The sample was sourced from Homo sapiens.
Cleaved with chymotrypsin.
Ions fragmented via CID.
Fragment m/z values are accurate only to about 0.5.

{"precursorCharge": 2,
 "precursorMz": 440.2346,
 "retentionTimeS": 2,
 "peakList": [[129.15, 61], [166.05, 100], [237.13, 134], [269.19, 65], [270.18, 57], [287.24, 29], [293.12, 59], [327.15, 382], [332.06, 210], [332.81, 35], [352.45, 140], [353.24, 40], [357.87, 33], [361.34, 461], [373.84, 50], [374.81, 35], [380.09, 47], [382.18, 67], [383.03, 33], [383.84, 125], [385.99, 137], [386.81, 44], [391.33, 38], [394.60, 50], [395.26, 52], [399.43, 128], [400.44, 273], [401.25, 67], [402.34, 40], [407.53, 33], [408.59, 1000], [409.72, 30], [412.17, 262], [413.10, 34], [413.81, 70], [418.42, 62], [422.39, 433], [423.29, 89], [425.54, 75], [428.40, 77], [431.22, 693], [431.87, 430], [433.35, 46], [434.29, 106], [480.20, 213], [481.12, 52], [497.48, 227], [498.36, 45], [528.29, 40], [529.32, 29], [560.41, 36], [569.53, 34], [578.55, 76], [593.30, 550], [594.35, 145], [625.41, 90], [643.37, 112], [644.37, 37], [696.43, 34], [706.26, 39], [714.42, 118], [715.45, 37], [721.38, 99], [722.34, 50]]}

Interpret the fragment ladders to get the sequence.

The precursor, m/z 440.2346 with charge state 2+, has neutral mass 878.455 Da.

Stepping through the y ions from the C-terminus, beginning from water plus a proton (19.018):
y1 166.05: +147.03 = perhaps F, or M(+15.99)
y2 237.13: +71.08 = A
y4 480.20: +243.07 = maybe D + K/Q, or E + N, or G + W, or R + S; order not shown
y5 593.30: +113.10 = L/I
y6 721.38: +128.08 = K/Q
Whole peptide (MH+) minus the last y ion: 158.08 = maybe A + S, or G + T; order not shown

b-ion series, N-terminus onward, starting at 1.007 (a proton):
b 287.24: +286.23 = an unresolved gap
b 528.29: +241.05 = maybe K/Q + L/I; order not shown
b 643.37: +115.08 = D
b 714.42: +71.05 = A
Final b -> MH+ less water: 147.03 = perhaps F, or M(+15.99)

Across the two ladders, b 528.29 to the complement of y 480.20: 128.02 = K/Q

That gives <158.08>(K/Q)L(K/Q)DA<147.03>; these steps do not settle the rest. L stands for leucine or isoleucine, which have the same mass.

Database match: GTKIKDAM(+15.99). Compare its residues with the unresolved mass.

The gap of 158.08 is GT, calculated 158.069.
The gap of 147.03 is M(+15.99), calculated 147.035.
Calculated mass 878.453 Da; observed 878.455 Da.

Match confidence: secure, 99%
Interpreted peaks: 431.22 -> parent-H2O(2+) | 593.30 -> y5 | 361.34 -> y6(2+) | 480.20 -> y4 | 594.35 -> y5+i | 237.13 -> y2 | 714.42 -> b7 | 643.37 -> b6 | 166.05 -> y1 | 721.38 -> y6 | 625.41 -> b6-H2O | 382.18 -> b4-H2O | 269.19 -> b3-H2O | 481.12 -> y4+i | 722.34 -> y6+i | 528.29 -> b5 | 715.45 -> b7+i | 644.37 -> b6+i | 696.43 -> b7-H2O | 287.24 -> b3